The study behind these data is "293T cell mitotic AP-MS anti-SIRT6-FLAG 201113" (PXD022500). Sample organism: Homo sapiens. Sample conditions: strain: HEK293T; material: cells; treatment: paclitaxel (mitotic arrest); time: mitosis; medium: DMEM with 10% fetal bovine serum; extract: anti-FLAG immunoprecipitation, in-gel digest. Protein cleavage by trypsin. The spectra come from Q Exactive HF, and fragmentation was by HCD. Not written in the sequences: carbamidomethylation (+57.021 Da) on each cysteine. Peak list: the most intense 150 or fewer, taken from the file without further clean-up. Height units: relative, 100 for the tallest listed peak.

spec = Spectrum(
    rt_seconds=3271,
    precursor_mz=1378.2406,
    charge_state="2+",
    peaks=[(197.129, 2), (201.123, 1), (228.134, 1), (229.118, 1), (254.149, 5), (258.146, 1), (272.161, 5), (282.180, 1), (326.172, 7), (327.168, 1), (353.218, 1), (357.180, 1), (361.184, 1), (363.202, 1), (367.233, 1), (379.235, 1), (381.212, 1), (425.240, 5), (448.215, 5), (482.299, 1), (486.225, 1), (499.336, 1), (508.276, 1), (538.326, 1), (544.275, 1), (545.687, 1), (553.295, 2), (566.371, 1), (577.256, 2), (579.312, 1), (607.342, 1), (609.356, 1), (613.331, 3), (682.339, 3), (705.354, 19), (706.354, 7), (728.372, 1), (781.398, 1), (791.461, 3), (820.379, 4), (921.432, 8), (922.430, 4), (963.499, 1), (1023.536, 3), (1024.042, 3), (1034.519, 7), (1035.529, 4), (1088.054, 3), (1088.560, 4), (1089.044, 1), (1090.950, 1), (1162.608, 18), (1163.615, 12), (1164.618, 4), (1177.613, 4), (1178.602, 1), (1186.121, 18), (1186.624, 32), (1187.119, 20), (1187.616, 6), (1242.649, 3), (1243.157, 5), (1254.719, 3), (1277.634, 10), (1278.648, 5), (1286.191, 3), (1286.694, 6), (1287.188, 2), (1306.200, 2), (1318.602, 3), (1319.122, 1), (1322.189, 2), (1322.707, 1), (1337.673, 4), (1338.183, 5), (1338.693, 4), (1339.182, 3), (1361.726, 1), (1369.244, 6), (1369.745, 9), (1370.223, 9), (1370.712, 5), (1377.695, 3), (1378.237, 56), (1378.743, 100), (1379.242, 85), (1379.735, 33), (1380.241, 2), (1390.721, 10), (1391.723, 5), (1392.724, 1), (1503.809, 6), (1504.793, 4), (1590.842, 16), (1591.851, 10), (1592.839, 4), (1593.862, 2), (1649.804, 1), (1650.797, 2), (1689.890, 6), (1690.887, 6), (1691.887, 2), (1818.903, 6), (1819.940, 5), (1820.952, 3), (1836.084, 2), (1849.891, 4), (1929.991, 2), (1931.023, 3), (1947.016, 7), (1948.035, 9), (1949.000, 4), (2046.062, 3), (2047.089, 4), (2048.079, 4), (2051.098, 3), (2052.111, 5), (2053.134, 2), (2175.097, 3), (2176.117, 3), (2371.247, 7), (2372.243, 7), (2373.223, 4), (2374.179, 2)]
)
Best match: IASLPVEVQEVSLLDKITDKESGER
Reliability: near certain, 99%
Modifications: none; Formula: C119H203N31O43; Precursor error: +0.6 ppm; Cleavages seen: 20 of 24; Protein: Regulation of nuclear pre-mRNA domain-containing protein 1A (RPRD1A, Q96P16); Species: Homo sapiens; Measured neutral mass: 2754.467 Da; Order not shown by the fragments: I1-A2, Q9-E10, G23-R25
Assignments: 361.184 = y3, 448.215 = y4, 577.256 = y5, 705.354 = y6, 820.379 = y7, 921.432 = y8, 1034.519 = y9, 1162.608 = y10, 1277.634 = y11, 1390.721 = y12, 1503.809 = y13, 1590.842 = y14, 1689.890 = y15, 1947.016 = y17, 2046.062 = y18, 1023.536 = y18²⁺, 2175.097 = y19, 1088.054 = y19²⁺, 2371.247 = y21, 1186.121 = y21²⁺, 1242.649 = y22²⁺, 1286.191 = y23²⁺, 272.161 = b3, 482.299 = b5, 1593.862 = b15, 2051.098 = b19, 1929.991 = y17-NH3, 1177.613 = y21-NH3²⁺, 254.149 = b3-H2O, 367.233 = b4-H2O, 791.461 = b8-H2O, 1369.244 = precursor-H2O²⁺, 1378.237 = precursor²⁺, 197.129 = int. PV, 201.123 = int. SL, 228.134 = int. VQ, 229.118 = int. VE, 258.146 = int. KE, 326.172 = int. PVE, 357.180 = int. EVQ, 425.240 = int. PVEV, 553.295 = int. PVEVQ, 682.339 = int. PVEVQE, 706.354 = y6 iso1, 922.430 = y8 iso1, 1024.042 = y18²⁺ iso1, 1035.529 = y9 iso1, 1088.560 = y19²⁺ iso1, 1163.615 = y10 iso1, 1164.618 = y10 iso2, 1186.624 = y21²⁺ iso1, 1187.119 = y21²⁺ iso2, 1187.616 = y21²⁺ iso3, 1243.157 = y22²⁺ iso1, 1278.648 = y11 iso1, 1286.694 = y23²⁺ iso1, 1287.188 = y23²⁺ iso2, 1369.745 = precursor-H2O²⁺ iso1, 1378.743 = precursor²⁺ iso1, 1379.242 = precursor²⁺ iso2, 1379.735 = precursor²⁺ iso3, 1391.723 = y12 iso1, 1392.724 = y12 iso2, 1591.851 = y14 iso1, 1690.887 = y15 iso1, 1691.887 = y15 iso2, 1948.035 = y17 iso1, 2052.111 = b19 iso1, 2176.117 = y19 iso1, 2372.243 = y21 iso1